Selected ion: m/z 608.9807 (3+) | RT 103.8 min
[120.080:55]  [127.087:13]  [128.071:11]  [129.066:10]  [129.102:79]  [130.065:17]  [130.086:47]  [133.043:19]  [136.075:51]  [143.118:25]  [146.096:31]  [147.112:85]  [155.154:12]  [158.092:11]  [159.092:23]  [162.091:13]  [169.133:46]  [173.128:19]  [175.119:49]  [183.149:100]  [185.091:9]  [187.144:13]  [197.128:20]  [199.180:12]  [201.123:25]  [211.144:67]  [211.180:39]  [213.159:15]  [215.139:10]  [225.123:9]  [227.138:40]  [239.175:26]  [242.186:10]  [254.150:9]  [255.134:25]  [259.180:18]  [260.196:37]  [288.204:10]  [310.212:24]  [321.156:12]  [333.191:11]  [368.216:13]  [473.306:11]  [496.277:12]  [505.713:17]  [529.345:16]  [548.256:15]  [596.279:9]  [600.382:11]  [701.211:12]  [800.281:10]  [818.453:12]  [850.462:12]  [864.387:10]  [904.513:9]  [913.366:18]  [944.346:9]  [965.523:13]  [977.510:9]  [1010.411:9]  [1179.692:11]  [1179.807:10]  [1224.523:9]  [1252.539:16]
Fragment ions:
  147.112 y1
  260.196 y2
  187.144 y3++
  211.144 b2
  310.212 b3
  1010.411 b8
  505.713 b8++
  1252.539 b10
  129.102 y1-H2O
  130.086 y1-NH3
  242.186 y2-H2O
  183.149 a2
  133.043 Imm-C(cam)
Peptide call: [Delta:H(2)C(2)]-LAVC[Carbamidomethyl]QHC[Carbamidomethyl]DLELSILK
Posterior probability: 90%
Precursor mass error: -3.9 ppm; Matched intensity: 37%; Bond coverage: 7 of 14; Source protein: TRAF-type zinc finger domain-containing protein 1 (TRAFD1, O14545); Position in protein: 87-101; Order taken from the database: L1-A2, C4-D8, L9-E10, L11-S12

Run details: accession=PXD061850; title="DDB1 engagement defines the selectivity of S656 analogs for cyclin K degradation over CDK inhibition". Species sampled: Homo sapiens. Sample conditions: strain: OCI-AML5; material: cells. Digestion protease: trypsin. Spectra from Q Exactive HF, fragmentation method HCD.